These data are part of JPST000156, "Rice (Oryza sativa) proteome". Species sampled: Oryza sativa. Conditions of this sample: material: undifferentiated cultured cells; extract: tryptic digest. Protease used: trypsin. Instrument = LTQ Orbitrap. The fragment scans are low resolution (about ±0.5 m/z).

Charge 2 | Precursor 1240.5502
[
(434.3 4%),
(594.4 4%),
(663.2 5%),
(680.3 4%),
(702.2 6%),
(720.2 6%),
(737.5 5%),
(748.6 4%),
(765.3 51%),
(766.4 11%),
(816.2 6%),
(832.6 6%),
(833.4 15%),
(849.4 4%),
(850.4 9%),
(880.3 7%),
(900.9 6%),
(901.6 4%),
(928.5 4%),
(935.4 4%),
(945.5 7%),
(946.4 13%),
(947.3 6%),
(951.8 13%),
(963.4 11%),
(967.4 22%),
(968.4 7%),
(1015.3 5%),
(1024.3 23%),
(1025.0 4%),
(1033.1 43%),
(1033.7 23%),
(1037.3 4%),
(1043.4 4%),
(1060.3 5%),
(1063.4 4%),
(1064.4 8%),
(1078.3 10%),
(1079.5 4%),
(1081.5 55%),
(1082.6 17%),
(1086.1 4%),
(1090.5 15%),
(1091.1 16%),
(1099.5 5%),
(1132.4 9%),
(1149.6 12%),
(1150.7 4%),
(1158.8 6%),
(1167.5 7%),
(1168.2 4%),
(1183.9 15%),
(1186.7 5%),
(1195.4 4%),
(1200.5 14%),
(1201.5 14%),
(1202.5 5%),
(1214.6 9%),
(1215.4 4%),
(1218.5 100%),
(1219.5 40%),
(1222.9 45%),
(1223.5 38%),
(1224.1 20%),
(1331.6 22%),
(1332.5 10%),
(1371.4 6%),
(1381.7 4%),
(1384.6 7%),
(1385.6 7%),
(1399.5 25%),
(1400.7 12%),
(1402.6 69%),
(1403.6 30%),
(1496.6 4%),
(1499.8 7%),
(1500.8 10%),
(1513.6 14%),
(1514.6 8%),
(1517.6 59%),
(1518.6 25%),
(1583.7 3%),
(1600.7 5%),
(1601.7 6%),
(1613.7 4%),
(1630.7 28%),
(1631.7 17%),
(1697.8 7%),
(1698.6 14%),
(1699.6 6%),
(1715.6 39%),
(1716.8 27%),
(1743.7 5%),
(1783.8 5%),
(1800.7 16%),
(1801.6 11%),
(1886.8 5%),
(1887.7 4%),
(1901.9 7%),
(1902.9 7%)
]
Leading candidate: NWDYTGLIDAIHNSDGNC(+57.02)WTK
Match confidence: 99%
Molecular formula: C108H154N30O36S
Monoisotopic mass: 2479.0863 Da
Error: -0.2 ppm
Explained intensity: 78%
Backbone bonds with an ion: 17 of 20
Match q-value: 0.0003
Explained peaks: y(3) at 434.3; y(4) at 594.4; b(5)-NH3 at 663.2; b(5) at 680.3; b(6)-NH3 at 720.2; y(6) at 765.3; y(6) iso1 at 766.4; b(7)-NH3 at 833.4; b(7) at 850.4; y(7) at 880.3; y(16)++ at 900.9; a(8) at 935.4; b(8)-H2O at 945.5; b(8)-NH3 at 946.4; b(8)-NH3 iso1 at 947.3; y(17)++ at 951.8; b(8) at 963.4; y(8) at 967.4; y(8) iso1 at 968.4; y(18)++ at 1033.1; y(9)-H2O at 1063.4; y(9)-NH3 at 1064.4; b(9) at 1078.3; y(9) at 1081.5; y(9) iso1 at 1082.6; y(19)++ at 1090.5; b(10)-NH3 at 1132.4; b(10) at 1149.6; b(10) iso1 at 1150.7; y(20)++ at 1183.9; y(10)-H2O at 1200.5; y(10)-NH3 at 1201.5; y(10)-NH3 iso1 at 1202.5; y(10) at 1218.5; y(10) iso1 at 1219.5; y(11) at 1331.6; y(11) iso1 at 1332.5; b(12)-H2O at 1381.7; y(12)-H2O at 1384.6; y(12)-NH3 at 1385.6; b(12) at 1399.5; b(12) iso1 at 1400.7; y(12) at 1402.6; y(12) iso1 at 1403.6; b(13)-NH3 at 1496.6; b(13) at 1513.6; b(13) iso1 at 1514.6; y(13) at 1517.6; y(13) iso1 at 1518.6; b(14)-NH3 at 1583.7; b(14) at 1600.7; b(14) iso1 at 1601.7; y(14)-NH3 at 1613.7; y(14) at 1630.7; y(14) iso1 at 1631.7; b(15)-H2O at 1697.8; b(15)-NH3 at 1698.6; b(15)-NH3 iso1 at 1699.6; b(15) at 1715.6; b(15) iso1 at 1716.8; y(15) at 1743.7; y(16)-NH3 at 1783.8; y(16) at 1800.7; y(16) iso1 at 1801.6; b(17) at 1886.8; b(17) iso1 at 1887.7; y(17) at 1901.9; y(17) iso1 at 1902.9